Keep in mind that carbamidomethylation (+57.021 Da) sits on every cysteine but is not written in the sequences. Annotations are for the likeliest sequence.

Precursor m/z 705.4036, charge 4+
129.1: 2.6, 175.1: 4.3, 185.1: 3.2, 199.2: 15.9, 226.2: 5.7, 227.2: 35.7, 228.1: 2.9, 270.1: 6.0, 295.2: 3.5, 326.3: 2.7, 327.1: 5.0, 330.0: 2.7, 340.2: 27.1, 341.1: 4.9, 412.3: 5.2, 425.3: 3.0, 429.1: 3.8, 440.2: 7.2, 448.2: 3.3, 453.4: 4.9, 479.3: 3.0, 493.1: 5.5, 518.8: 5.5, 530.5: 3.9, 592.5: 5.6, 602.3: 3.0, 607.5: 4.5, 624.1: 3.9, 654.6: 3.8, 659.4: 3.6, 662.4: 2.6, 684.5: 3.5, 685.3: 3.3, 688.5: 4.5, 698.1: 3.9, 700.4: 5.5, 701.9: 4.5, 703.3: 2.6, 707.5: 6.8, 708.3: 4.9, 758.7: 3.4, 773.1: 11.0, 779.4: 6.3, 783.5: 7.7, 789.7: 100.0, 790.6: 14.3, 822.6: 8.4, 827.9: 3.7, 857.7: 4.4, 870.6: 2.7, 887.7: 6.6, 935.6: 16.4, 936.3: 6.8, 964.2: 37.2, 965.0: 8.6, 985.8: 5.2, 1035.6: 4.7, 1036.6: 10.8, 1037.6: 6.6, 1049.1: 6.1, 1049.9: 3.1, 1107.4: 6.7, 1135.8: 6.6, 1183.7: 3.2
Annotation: {"175.1": "y1", "602.3": "y4", "659.4": "y5", "773.1": "y13^2", "822.6": "y14^2", "935.6": "y16^2", "964.2": "y17^2", "1049.1": "y19^2", "1183.7": "y22^2", "789.7": "y22^3", "227.2": "b2", "340.2": "b3", "453.4": "b4", "779.4": "b8", "703.3": "b14^2", "199.2": "a2"}
Best candidate: LLLLPGDGIGPEVMAEVEKVVGWLKR [0.99]
Mods: none
Calculated monoisotopic mass: 2817.5827 Da
Intensity explained: 54%
Bond coverage: 13 of 25
Organism: Methylorubrum extorquens
Observed mass: 2817.585 Da

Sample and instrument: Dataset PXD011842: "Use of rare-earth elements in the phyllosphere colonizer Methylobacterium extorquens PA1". Origin (species): Methylorubrum extorquens PA1. Sample details: strain: PA1; material: bacterial cells. The peptides result from digestion with trypsin. For these measurements the instrument was Orbitrap Fusion and fragmentation was done by HCD. Fragments were measured at unit resolution, so match them within 0.5 m/z.